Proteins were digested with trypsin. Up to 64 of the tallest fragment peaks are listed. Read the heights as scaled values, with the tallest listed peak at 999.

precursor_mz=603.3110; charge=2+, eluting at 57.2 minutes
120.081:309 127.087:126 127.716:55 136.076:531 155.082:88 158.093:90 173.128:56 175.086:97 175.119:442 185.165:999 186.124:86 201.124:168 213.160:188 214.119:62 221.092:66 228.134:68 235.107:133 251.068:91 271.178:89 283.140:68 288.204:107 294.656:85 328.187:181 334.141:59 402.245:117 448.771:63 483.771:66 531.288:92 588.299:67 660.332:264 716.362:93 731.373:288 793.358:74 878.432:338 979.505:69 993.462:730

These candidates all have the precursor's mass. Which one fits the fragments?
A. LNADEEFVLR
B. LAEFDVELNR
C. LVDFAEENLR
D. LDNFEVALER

Option C.

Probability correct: 99%
Labelled peaks:
185.165: a2
993.462: y8
175.119: y1
878.432: y7
120.081: F immonium
731.373: y6
660.332: y5
213.160: b2
328.187: b3
402.245: y3
288.204: y2
531.288: y4
158.093: y1-17
271.178: y2-17
228.134: int(NL)
334.141: int(DFA)